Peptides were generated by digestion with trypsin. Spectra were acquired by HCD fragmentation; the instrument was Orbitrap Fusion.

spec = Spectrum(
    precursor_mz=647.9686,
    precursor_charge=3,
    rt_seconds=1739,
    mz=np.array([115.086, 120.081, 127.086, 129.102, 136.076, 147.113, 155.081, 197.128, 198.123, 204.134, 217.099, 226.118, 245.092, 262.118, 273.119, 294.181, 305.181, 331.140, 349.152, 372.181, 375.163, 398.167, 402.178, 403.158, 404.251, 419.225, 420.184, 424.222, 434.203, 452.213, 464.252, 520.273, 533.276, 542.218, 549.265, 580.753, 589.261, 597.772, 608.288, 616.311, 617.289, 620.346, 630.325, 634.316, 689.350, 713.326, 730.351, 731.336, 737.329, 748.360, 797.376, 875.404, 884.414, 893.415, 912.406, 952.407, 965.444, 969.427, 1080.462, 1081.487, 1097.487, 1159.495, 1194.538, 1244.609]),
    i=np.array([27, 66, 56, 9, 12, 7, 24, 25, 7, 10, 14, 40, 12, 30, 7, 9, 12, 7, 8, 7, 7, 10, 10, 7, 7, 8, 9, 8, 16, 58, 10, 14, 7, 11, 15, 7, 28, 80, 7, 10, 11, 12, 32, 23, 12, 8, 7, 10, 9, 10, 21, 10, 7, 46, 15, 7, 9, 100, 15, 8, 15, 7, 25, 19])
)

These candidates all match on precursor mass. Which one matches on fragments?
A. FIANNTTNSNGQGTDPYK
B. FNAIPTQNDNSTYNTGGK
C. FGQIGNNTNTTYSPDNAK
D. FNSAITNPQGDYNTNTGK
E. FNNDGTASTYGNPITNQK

The answer is D. The matched b and y ions number 1 for A, 3 for B, 2 for C, 17 for D and 2 for E.

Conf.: firm
Peak annotations: 969.43 y9, 597.77 y11++, 120.08 F immonium, 226.12 internal PQ, 262.12 b2, 589.26 y11-NH3++, 1194.54 y11, 634.32 b6, 797.38 y7, 912.41 y8, 1080.46 y10-NH3, 1097.49 y10, 520.27 y5, 136.08 Y immonium, 305.18 y3, 245.09 b2-NH3, 617.29 b6-NH3, 616.31 b6-H2O, 398.17 internal PQGD, 402.18 b4-H2O, 748.36 b7, 731.34 b7-NH3, 204.13 y2, 129.10 y1-H2O, 420.18 b4, 419.23 y4, 349.15 b3, 331.14 b3-H2O, 198.12 internal PQ-CO, 533.28 b5, 952.41 y9-NH3, 273.12 internal NSA, 147.11 y1, 730.35 b7-H2O, 403.16 b4-NH3